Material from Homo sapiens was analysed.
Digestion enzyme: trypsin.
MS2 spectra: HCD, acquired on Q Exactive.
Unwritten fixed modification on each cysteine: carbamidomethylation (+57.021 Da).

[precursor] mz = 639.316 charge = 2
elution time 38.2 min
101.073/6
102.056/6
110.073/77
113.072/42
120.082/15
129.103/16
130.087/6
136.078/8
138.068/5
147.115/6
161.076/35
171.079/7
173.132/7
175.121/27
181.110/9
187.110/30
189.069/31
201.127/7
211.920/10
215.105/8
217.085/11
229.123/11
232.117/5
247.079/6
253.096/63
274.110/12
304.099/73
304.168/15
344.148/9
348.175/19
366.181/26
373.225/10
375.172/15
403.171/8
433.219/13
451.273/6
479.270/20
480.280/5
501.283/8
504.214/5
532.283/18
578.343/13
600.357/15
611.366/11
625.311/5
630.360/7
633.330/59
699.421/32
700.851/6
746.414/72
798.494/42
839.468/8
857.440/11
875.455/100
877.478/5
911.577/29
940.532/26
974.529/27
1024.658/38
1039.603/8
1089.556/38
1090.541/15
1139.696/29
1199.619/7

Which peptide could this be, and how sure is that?
GMDVELTVEER, probability 99%

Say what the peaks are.
102.056 (imm E), 161.076 (a2), 175.121 (y1), 189.069 (b2), 304.099 (b3), 304.168 (y2), 344.148 (internal DVE), 375.172 (a4), 403.171 (b4), 532.283 (y4), 633.330 (y5), 746.414 (y6), 857.440 (y7-H2O), 875.455 (y7), 974.529 (y8), 1089.556 (y9)

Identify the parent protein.
14-3-3 protein epsilon (YWHAE, P62258), residues 32 to 42.

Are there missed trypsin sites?
Zero missed sites.

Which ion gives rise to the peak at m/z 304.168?
What appears at m/z 304.168 is y2, namely the last 2 residues (ER), charge 1+.